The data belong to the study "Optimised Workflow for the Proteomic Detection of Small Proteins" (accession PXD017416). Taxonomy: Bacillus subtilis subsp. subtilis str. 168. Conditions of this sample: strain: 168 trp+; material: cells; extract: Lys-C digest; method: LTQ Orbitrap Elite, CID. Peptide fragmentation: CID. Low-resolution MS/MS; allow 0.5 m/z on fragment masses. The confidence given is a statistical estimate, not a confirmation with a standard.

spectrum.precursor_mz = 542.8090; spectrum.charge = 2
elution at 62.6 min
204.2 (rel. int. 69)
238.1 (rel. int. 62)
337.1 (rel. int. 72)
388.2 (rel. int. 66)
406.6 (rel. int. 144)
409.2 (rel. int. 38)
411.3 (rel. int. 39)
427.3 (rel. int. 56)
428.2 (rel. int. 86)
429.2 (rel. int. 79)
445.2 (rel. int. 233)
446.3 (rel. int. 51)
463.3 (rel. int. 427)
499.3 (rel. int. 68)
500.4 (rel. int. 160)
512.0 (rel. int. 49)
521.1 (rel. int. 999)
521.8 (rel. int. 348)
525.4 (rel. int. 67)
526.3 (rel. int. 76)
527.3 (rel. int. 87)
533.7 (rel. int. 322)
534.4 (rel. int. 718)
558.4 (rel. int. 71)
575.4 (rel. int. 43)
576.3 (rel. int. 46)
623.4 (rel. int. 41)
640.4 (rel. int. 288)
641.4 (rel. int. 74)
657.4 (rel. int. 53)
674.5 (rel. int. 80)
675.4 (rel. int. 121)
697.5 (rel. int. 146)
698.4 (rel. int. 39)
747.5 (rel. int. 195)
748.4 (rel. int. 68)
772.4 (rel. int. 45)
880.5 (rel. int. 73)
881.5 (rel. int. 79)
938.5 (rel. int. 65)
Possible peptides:
  [+43.0058]-IRDVIGPSGK [medium, 80%]
Assigned peaks: 204.2: y2+, 388.2: y4+, 411.3: b3-NH3+, 427.3: y5-H2O+, 428.2: b3+, 445.2: y5+, 446.3: y5+ 13C, 499.3: a4+, 527.3: b4+, 533.7: parent-H2O++, 558.4: y6+, 623.4: b5-NH3+, 640.4: b5+, 641.4: b5+ 13C, 657.4: y7+, 697.5: b6+, 698.4: b6+ 13C, 772.4: y8+, 881.5: b8+, 938.5: b9+